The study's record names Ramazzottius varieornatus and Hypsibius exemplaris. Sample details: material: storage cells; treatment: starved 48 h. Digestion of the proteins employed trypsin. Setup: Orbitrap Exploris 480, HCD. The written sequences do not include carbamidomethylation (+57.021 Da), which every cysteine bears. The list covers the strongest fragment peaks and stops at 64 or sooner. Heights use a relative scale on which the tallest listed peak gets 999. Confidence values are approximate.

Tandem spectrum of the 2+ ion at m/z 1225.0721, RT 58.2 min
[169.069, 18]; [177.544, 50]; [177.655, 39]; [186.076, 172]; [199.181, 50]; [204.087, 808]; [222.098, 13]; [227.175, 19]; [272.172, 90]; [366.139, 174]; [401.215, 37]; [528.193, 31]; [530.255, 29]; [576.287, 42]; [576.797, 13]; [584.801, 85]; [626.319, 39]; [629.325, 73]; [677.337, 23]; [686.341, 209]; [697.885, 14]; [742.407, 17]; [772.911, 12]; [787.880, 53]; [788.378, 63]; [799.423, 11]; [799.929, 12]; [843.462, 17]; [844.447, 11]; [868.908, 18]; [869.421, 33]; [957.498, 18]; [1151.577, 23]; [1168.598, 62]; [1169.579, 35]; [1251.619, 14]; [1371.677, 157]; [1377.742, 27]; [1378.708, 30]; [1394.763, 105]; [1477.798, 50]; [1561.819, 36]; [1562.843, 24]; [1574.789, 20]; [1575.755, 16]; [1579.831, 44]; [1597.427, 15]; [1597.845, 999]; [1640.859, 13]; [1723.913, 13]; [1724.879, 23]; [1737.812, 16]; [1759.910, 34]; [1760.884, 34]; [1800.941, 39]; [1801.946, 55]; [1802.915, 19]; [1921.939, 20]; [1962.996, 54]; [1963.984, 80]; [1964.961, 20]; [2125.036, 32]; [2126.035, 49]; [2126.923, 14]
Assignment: LLPN[+1054.3700]NTIVEEPR, probability 90%
Molecular formula: C101H169N19O50
Monoisotopic mass: 2448.1266 Da
Cleavages seen: 8 of 11
Species: Ramazzottius varieornatus
Observed mass: 2448.130 Da
Order taken from the database: P3-N4, P11-R12
Fragment assignments:
[169.069, 18] n/a; [177.544, 50] n/a; [177.655, 39] n/a; [186.076, 172] ox HexNAc-H2O; [199.181, 50] a2; [204.087, 808] ox HexNAc; [222.098, 13] n/a; [227.175, 19] b2; [272.172, 90] y2; [366.139, 174] ox HexHexNAc; [401.215, 37] y3; [528.193, 31] ox Hex2HexNAc; [530.255, 29] y4; [576.287, 42] y10-NH3^2; [576.797, 13] n/a; [584.801, 85] y10^2; [626.319, 39] n/a; [629.325, 73] y5; [677.337, 23] n/a; [686.341, 209] n/a; [697.885, 14] Y0^2; [742.407, 17] y6; [772.911, 12] n/a; [787.880, 53] n/a; [788.378, 63] n/a; [799.423, 11] Y1^2; [799.929, 12] Y1^2 isotope; [843.462, 17] y7; [844.447, 11] n/a; [868.908, 18] n/a; [869.421, 33] n/a; [957.498, 18] y8; [1151.577, 23] y10-NH3; [1168.598, 62] y10; [1169.579, 35] n/a; [1251.619, 14] n/a; [1371.677, 157] n/a; [1377.742, 27] n/a; [1378.708, 30] n/a; [1394.763, 105] Y0; [1477.798, 50] n/a; [1561.819, 36] n/a; [1562.843, 24] n/a; [1574.789, 20] n/a; [1575.755, 16] n/a; [1579.831, 44] n/a; [1597.427, 15] n/a; [1597.845, 999] Y1; [1640.859, 13] n/a; [1723.913, 13] n/a; [1724.879, 23] n/a; [1737.812, 16] n/a; [1759.910, 34] n/a; [1760.884, 34] n/a; [1800.941, 39] Y2; [1801.946, 55] Y2 isotope; [1802.915, 19] n/a; [1921.939, 20] n/a; [1962.996, 54] Y3; [1963.984, 80] Y3 isotope; [1964.961, 20] n/a; [2125.036, 32] Y4; [2126.035, 49] Y4 isotope; [2126.923, 14] n/a